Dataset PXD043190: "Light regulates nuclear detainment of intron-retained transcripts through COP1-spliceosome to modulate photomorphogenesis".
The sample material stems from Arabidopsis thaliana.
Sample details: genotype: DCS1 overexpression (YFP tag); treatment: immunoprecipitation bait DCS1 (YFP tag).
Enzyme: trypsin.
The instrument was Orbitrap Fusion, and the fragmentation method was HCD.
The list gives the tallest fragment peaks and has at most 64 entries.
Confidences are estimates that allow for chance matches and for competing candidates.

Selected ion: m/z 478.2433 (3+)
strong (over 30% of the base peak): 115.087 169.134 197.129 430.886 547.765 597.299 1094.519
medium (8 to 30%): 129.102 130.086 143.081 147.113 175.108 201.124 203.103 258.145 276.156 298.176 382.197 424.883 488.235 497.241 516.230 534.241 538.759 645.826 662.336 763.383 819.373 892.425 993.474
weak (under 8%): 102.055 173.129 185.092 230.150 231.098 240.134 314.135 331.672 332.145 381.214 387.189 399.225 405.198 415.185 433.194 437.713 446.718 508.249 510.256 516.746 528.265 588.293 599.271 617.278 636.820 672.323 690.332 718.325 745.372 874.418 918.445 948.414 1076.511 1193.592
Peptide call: AAPVTTETKEEEK [firm]
Calculated monoisotopic mass: 1431.7093 Da | Explained intensity: 91% | Order not fixed by the main ion series: none
Explained peaks: internal PV-CO (169.134), y(11)^3 (430.886), y(9)^2 (547.765), a(2) (115.087), y(9) (1094.519), internal PV (197.129), y(10)^2 (597.299), b(2) (143.081), y(1)-H2O (129.102), y(6) (763.383), y(11)^2 (645.826), y(8)^2 (497.241), y(8) (993.474), y(4) (534.241), y(7) (892.425), y(6)^2 (382.197), y(1) (147.113), y(2) (276.156), y(2)-H2O (258.145), internal PVT (298.176), y(3)^2 (203.103), y(1)-NH3 (130.086), y(5) (662.336), y(9)-H2O^2 (538.759), y(8)-H2O^2 (488.235), y(4)-H2O (516.230), internal VT (201.124), y(3)-H2O (387.189), y(10)-H2O^2 (588.293), y(7)-H2O (874.418), y(10) (1193.592), y(11)-H2O^2 (636.820), internal VT-CO (173.129), internal TTE-H2O (314.135), internal PVTTE (528.265), y(7)-H2O^2 (437.713), y(3) (405.198), b(3) (240.134), internal TK (230.150), immonium E (102.055), y(7)^2 (446.718), internal TTET (433.194), y(9)-H2O (1076.511), internal PVTT (399.225), y(5)^2 (331.672), internal TTE (332.145), internal TE (231.098), y(6)-H2O (745.372)